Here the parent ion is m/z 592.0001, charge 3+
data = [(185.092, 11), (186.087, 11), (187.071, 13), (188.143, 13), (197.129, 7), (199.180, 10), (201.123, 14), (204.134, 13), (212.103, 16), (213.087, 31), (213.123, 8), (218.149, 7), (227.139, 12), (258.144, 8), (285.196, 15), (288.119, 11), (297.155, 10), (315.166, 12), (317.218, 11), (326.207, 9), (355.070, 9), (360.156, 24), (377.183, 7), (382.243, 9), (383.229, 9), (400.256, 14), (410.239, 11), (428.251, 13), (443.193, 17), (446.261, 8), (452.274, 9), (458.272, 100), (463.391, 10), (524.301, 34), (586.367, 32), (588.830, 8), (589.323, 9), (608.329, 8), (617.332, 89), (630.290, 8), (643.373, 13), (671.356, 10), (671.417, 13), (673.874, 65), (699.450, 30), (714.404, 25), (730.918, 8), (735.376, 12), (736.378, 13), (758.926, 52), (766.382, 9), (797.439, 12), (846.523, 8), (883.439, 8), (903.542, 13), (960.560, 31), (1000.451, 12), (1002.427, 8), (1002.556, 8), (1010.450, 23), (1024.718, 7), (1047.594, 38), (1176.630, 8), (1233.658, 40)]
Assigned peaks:
187.071  GE internal
197.129  PV internal
258.144  b3
297.155  b4-18
315.166  b4
400.256  a5
410.239  b5-18
428.251  b5
452.274  y8^2
458.272  y4
524.301  y10^2
586.367  y5
608.329  y12-18^2
617.332  y12^2
673.874  y13^2
699.450  y6
758.926  y15^2
846.523  y7
903.542  y8
960.560  y9
1047.594  y10
1176.630  y11
1233.658  y12
Possible peptides:
  TGVGLIGESGGFLKPVSR [0.99]
PTMs: none; Formula: C79H132N22O24; Theoretical neutral mass: 1772.9785 Da; Error: -0.0 ppm; Share of listed intensity explained: 57%; Neutral mass: 1772.978 Da

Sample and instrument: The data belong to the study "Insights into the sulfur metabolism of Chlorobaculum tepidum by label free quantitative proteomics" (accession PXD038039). Organism: Chlorobaculum tepidum TLS. Conditions of this sample: material: whole cell lysate; time: 40 hours post incubation. Enzyme: trypsin. The fragments were produced by HCD.